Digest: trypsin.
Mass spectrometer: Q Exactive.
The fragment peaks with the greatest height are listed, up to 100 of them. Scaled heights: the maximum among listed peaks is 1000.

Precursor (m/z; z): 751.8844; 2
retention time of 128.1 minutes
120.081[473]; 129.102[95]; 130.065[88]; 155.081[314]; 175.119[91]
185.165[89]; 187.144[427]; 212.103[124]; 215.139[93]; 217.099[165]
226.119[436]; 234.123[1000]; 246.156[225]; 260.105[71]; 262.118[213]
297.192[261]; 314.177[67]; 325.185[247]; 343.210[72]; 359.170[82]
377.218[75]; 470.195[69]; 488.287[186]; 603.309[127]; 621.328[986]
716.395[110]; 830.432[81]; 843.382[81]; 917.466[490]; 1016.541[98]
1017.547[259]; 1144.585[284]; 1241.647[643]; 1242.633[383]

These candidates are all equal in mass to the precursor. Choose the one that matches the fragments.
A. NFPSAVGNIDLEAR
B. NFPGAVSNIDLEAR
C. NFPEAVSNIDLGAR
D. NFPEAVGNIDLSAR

B; NFPGAVSNIDLEAR. Matching the b and y ions to the spectrum gives 11 for A, 13 for B, 7 for C and 7 for D.

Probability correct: 99%
Peak annotations: {"120.081": "immonium F", "155.081": "internal-PG", "175.119": "y1", "226.119": "internal-PGA", "234.123": "a2", "246.156": "y2", "262.118": "b2", "325.185": "internal-PGAV", "359.170": "b3", "488.287": "y4", "603.309": "y5", "621.328": "y12(2+)", "716.395": "y6", "830.432": "y7", "917.466": "y8", "1016.541": "y9", "1144.585": "y11", "1241.647": "y12"}